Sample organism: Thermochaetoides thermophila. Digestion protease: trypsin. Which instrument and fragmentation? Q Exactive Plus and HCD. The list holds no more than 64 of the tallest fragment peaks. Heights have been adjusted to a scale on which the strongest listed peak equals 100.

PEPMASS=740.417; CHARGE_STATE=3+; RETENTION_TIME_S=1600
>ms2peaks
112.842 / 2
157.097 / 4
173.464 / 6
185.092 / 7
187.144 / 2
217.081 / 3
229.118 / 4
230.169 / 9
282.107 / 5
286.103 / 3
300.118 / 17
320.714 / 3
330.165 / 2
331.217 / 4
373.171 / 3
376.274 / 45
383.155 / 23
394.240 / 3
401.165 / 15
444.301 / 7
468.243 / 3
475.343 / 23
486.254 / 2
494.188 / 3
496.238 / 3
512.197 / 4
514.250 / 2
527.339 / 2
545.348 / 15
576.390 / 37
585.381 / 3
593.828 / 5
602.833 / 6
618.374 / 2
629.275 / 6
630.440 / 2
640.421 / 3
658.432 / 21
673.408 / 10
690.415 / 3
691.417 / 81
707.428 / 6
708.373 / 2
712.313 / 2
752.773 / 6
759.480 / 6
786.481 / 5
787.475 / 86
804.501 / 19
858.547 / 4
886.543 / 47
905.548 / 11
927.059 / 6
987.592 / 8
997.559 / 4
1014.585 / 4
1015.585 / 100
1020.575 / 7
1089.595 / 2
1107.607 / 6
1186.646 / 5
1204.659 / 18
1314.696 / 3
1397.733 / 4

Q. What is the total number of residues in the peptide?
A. The peptide is 16 residues long.

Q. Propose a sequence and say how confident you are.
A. [+229.1629]-TITLEVEPSDTIDTVK[+229.1629]
Certainty: 99%

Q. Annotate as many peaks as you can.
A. {"376.274": "y1+", "475.343": "y2+", "576.390": "y3+", "691.417": "y4+", "804.501": "y5+", "905.548": "y6+", "1020.575": "y7+", "1107.607": "y8+", "1204.659": "y9+", "602.833": "y9++", "331.217": "b1+", "444.301": "b2+", "545.348": "b3+", "658.432": "b4+", "787.475": "b5+", "886.543": "b6+", "1015.585": "b7+", "1314.696": "b10+", "673.408": "y4-H2O+", "394.240": "y5-NH3++", "1089.595": "y8-H2O+", "1186.646": "y9-H2O+", "593.828": "y9-H2O++", "708.373": "y11-NH3++", "527.339": "b3-H2O+", "640.421": "b4-H2O+", "1397.733": "b11-H2O+", "630.440": "a4+", "759.480": "a5+", "858.547": "a6+", "987.592": "a7+", "157.097": "internal PS-CO", "185.092": "internal PS", "217.081": "internal DT", "229.118": "internal EV", "282.107": "internal PSD-H2O", "300.118": "internal PSD", "330.165": "internal DTI", "401.165": "internal PSDT", "514.250": "internal PSDTI", "629.275": "internal PSDTID", "230.169": "intact tag"}

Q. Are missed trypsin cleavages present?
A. No, none.

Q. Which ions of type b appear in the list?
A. b1, b2, b3, b4, b5, b6, b7 and b10.